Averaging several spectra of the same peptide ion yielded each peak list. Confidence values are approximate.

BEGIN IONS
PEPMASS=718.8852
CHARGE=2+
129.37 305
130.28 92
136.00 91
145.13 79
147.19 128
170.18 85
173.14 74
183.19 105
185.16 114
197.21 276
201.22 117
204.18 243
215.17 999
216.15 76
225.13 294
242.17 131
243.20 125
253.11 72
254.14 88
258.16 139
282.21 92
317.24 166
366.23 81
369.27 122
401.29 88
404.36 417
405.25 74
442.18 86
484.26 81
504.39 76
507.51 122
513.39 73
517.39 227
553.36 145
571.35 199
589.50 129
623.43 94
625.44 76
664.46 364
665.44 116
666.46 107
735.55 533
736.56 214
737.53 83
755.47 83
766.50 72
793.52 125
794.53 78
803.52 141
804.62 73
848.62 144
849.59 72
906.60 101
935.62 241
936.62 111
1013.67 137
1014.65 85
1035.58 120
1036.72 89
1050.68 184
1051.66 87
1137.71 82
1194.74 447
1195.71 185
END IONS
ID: EIGSDSLAFLSLGK, 0.99
Molecular formula: C64H105N15O22
Monoisotopic mass: 1435.7559 Da
Matched intensity: 60%
Peaks accounted for: y1 147.19 | y2 204.18 | y3 317.24 | y4 404.36 | y5 517.39 | y6 664.46 | y7 735.55 | y8 848.62 | y9 935.62 | y10 1050.68 | y11 1137.71 | y12 1194.74 | b2 243.20 | b2-H2O 225.13 | b3-H2O 282.21 | b4-H2O 369.27 | b5-H2O 484.26 | b6-H2O 571.35 | b8-H2O 755.47 | a2 215.17 | y4 13C 405.25 | y6 13C 665.44 | y7 13C 736.56 | y8 13C 849.59 | y9 13C 936.62 | y10 13C 1051.66 | y12 13C 1195.71

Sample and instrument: Species of origin: Zea mays. Which fragmentation method? HCD. Fragment m/z values are accurate only to about 0.5.